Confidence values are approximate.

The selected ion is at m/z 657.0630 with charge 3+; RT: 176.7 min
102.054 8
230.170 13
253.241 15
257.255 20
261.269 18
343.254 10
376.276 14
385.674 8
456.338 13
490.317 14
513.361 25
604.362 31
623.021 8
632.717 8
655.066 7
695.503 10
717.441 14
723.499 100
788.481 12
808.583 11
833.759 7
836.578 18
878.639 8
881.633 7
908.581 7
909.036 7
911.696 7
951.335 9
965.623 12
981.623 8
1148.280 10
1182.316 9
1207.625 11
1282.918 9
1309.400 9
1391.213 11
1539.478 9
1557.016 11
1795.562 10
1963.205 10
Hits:
  (+229.16)-LLGPLLESEAINNK(+229.16)	0.99
PTMs: a TMT 6/10/11-plex tag on the N-terminus and a TMT 6/10/11-plex tag on K14 | Residues the ladder does not order: P4-L5, S8-E9
Fragment matches:
102.054 imm(E)
230.170 intact tag
343.254 b1
376.276 y1
456.338 b2
490.317 y2
513.361 b3
604.362 y3
695.503 a5
717.441 y4
723.499 b5
788.481 y5
808.583 a6
836.578 b6
965.623 b7

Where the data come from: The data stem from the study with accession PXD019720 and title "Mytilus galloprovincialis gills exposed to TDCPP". Derived from Mytilus galloprovincialis. Mediterranean mussels were exposed for 7 and 28 days to seawater (control), an acetone solvent control, or 10 µg/L of the flame retardant TDCPP, and their gill proteomes were compared. Gill protein pools from the six treatments were labelled with TMT 6-plex, with one pool per treatment in each of three multiplexed experiments. Each experiment was split into eight high-pH reversed-phase fractions. Experimental condition: run type: fraction series; material: gills; mixed conditions: control, solvent control (acetone) and TDCPP 10 µg/L at 7 and 28 days; extract: high pH reversed-phase peptide fraction; fraction: fraction 6. Proteolysis was carried out with trypsin. Instrument | LTQ Orbitrap Elite.